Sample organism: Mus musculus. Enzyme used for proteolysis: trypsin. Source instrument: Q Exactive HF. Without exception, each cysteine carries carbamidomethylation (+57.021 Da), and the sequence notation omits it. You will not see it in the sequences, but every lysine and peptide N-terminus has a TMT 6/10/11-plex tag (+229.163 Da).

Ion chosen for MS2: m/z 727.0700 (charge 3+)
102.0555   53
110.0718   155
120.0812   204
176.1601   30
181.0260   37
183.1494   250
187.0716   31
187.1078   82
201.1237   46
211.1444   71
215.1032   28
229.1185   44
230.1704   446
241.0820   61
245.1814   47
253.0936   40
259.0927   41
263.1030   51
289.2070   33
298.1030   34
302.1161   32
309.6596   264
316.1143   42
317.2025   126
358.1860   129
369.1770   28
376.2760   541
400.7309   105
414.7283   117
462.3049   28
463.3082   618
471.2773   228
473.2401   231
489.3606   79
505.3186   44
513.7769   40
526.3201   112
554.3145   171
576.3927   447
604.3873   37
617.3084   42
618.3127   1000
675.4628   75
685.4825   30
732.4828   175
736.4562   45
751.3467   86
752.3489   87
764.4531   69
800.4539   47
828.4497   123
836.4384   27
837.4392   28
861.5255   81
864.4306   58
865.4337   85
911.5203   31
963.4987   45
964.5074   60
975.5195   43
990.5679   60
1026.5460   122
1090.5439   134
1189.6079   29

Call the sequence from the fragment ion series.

The precursor ion at m/z 727.0700 carries charge 3+, so its neutral mass is 2178.188 Da.

y series, C-terminal end first, starting from the mass of water plus a proton (19.018):
y1 376.2760: +357.2582 = K(+229.16)
y2 463.3082: +87.0322 = S
y3 576.3927: +113.0845 = L/I
y4 675.4628: +99.0701 = V
y5 732.4828: +57.0200 = G
y6 861.5255: +129.0427 = E
y7 990.5679: +129.0424 = E
From the last y ion to the whole peptide (MH+): 1188.63 = a gap that this step does not resolve

Reading from the N-terminal end, the b series starts at a proton (1.007):
b1 317.2025: +316.1952 = S with the terminal +229.16
b3 471.2773: +154.0748 = a gap consistent with G + P
b4 618.3127: +147.0354 = M(+15.99)
b6 828.4497: +210.1370 = a gap consistent with L/I + P
b7 975.5195: +147.0698 = F
b8 1090.5439: +115.0244 = D
b9 1189.6079: +99.0640 = V

That gives S[154.0748 Da]M[+15.9949][210.1370 Da]FDVEEGVLSK; these steps do not settle the rest. Mass does not tell L from I, so L stands for either.

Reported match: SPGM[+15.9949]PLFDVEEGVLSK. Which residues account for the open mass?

PG accounts for the 154.0748 gap (calc. 154.074).
PL accounts for the 210.1370 gap (calc. 210.137).
Peptide mass: 2178.165 Da (calculated).

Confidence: 90%
Ions assigned: b4 618.3127, y2 463.3082, y1 376.2760, y3 576.3927, intact tag 230.1704, internal-PL-CO 183.1494, internal-PLFD 473.2401, b3 471.2773, Imm-F 120.0812, y5 732.4828, b4-CH4SO 554.3145, b8 1090.5439, b1 317.2025, b6 828.4497, b8-CH4SO 1026.5460, internal-DV-CO 187.1078, y6 861.5255, y4 675.4628, internal-PL 211.1444, b6-CH4SO 764.4531, internal-EE-H2O 241.0820, y7 990.5679, Imm-E 102.0555, internal-FD 263.1030, a6 800.4539, internal-LS 201.1237, internal-VE 229.1185, b7 975.5195, internal-EEG 316.1143, internal-EE 259.0927, internal-EEG-H2O 298.1030, a1 289.2070, internal-PGM[+15.9949] 302.1161, internal-EG 187.0716, b7-CH4SO 911.5203, b9 1189.6079, internal-DV 215.1032